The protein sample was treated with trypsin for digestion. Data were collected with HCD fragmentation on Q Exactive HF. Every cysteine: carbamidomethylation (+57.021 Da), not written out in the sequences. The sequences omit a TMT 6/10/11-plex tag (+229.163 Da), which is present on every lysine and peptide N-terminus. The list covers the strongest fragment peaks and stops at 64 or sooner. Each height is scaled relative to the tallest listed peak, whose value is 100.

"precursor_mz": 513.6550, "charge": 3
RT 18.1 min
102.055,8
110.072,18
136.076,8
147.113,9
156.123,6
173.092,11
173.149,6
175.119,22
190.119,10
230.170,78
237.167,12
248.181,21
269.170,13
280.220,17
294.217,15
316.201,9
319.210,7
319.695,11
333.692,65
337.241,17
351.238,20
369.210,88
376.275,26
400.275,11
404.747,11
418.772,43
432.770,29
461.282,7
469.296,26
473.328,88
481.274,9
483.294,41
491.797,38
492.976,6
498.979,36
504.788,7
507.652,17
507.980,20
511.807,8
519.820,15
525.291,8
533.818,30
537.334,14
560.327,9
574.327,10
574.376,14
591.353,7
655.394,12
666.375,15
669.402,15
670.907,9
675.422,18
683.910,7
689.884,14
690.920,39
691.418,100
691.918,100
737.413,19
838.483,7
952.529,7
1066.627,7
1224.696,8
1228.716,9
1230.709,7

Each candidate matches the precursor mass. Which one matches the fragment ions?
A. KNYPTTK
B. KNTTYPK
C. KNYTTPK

C fits best. Matched fragment ions of the b and y series: 7 for A, 9 for B and 13 for C.

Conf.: 99%
Assigned peaks:
y2 473.328
cleaved tag 230.170
b4(2+) 483.294
b5(2+) 533.818
b3(2+) 432.770
y1 376.275
p-NH3(3+) 507.980
b2(2+) 351.238
y4 675.422
p-H2O(3+) 507.652
b1(2+) 294.217
y3 574.376
y2(2+) 237.167
Imm-Y 136.076
b5 1066.627
y6 952.529
y5 838.483